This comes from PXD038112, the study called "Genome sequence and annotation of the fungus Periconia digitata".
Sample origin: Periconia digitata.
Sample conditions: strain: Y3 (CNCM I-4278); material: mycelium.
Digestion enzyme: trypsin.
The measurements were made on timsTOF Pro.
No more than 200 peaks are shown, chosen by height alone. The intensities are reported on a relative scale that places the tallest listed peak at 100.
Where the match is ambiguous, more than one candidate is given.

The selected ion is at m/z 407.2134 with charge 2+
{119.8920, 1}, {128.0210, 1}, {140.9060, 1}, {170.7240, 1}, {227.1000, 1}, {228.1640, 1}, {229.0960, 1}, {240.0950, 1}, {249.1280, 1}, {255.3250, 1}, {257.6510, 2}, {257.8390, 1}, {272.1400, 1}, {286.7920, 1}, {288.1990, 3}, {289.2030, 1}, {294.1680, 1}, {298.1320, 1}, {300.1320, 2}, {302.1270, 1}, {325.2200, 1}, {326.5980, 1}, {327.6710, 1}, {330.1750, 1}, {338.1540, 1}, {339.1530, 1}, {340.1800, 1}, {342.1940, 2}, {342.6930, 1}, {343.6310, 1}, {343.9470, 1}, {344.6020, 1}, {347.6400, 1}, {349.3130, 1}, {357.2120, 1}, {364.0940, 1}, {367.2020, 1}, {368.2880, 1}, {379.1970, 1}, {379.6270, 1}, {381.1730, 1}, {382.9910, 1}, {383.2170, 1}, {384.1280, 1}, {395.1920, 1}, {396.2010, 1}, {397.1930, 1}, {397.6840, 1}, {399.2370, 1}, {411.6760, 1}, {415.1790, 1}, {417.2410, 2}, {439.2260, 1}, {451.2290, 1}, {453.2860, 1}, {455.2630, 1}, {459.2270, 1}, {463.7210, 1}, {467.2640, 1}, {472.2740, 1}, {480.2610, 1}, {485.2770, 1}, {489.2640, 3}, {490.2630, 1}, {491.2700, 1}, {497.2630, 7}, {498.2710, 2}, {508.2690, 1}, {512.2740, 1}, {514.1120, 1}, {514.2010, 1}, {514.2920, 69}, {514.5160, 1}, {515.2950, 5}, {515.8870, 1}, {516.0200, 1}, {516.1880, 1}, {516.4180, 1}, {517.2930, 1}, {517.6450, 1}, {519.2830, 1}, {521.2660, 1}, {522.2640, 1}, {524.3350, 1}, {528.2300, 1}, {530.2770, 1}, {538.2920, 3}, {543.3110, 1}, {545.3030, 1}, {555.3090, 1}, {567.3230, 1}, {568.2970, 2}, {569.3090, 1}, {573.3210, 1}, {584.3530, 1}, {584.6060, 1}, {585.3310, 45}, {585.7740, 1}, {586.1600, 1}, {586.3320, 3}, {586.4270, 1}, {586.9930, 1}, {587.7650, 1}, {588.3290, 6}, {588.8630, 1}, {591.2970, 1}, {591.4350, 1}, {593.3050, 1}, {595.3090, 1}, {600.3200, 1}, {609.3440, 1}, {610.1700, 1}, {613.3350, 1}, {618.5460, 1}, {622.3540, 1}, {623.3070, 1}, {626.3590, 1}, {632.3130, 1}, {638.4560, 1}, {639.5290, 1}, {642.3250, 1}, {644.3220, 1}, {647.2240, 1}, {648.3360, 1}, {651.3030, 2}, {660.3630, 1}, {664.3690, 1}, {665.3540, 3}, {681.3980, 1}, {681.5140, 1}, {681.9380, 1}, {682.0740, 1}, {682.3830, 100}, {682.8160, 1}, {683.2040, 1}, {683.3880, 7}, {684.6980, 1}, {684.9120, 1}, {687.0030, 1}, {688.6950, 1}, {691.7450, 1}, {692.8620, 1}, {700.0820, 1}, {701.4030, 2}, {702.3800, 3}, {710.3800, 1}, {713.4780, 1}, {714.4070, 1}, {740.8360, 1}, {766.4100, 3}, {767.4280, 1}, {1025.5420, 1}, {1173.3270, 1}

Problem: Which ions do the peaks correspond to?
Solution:
- y2, 288.1990
- y3, 417.2410
- y4, 514.2920
- y4^2, 257.6510
- y5, 585.3310
- y6, 682.3830
- b2, 229.0960
- b3, 300.1320
- b4, 397.1930
- y3-H2O, 399.2370
- y4-NH3, 497.2630
- y5-H2O, 567.3230
- y5-NH3, 568.2970
- y6-H2O, 664.3690
- y6-NH3, 665.3540
- a3, 272.1400
- internal PE, 227.1000
- internal PEI, 340.1800
- internal PAPEI, 508.2690
- y2 isotope, 289.2030
- y4-NH3 isotope, 498.2710
- y4 isotope, 515.2950
- y5 isotope, 586.3320
- y6 isotope, 683.3880

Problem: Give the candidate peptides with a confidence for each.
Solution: MPAPEIR
Estimated confidence: secure

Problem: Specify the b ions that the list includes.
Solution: b2, b3 and b4.